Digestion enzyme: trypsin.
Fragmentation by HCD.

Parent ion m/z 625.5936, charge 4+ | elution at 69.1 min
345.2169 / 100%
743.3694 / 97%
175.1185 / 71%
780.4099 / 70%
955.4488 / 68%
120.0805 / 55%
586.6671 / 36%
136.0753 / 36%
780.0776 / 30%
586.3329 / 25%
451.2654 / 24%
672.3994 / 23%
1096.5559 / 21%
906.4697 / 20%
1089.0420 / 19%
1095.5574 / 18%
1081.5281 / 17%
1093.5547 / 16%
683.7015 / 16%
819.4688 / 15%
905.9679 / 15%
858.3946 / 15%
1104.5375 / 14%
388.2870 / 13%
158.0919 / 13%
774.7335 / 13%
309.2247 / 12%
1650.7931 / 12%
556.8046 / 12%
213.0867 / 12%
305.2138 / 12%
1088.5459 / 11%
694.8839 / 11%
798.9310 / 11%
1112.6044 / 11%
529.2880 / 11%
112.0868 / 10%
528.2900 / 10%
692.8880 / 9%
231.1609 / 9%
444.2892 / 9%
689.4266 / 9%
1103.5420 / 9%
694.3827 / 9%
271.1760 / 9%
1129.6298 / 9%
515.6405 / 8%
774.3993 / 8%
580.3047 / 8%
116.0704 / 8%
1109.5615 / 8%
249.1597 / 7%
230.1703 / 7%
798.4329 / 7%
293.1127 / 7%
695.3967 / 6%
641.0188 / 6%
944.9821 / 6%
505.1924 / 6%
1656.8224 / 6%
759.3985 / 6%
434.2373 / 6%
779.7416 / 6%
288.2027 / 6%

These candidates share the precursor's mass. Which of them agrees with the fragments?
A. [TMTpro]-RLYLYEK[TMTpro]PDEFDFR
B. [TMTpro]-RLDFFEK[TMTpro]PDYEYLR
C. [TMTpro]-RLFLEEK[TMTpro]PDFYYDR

B: [TMTpro]-RLDFFEK[TMTpro]PDYEYLR.

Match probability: 0.99
Annotated peaks: 112.0868 is imm. R-NH3, 120.0805 is imm. F, 136.0753 is imm. Y, 158.0919 is y1-NH3, 175.1185 is y1, 213.0867 is int. PD, 231.1609 is b1++, 271.1760 is y2-NH3, 288.2027 is y2, 293.1127 is int. YE, 305.2138 is intact tag, 345.2169 is b3++, 434.2373 is y3-NH3, 451.2654 is y3, 505.1924 is int. PDYE, 515.6405 is b7+++, 556.8046 is b6++, 580.3047 is y4, 586.3329 is b9+++, 586.6671 is b9+++ isotope, 672.3994 is b3-NH3, 683.7015 is b11+++, 689.4266 is b3, 694.3827 is y8++, 694.8839 is y8++ isotope, 743.3694 is y5, 819.4688 is b4-NH3, 858.3946 is y6, 905.9679 is y11++, 906.4697 is y11++ isotope, 955.4488 is y7, 1112.6044 is b6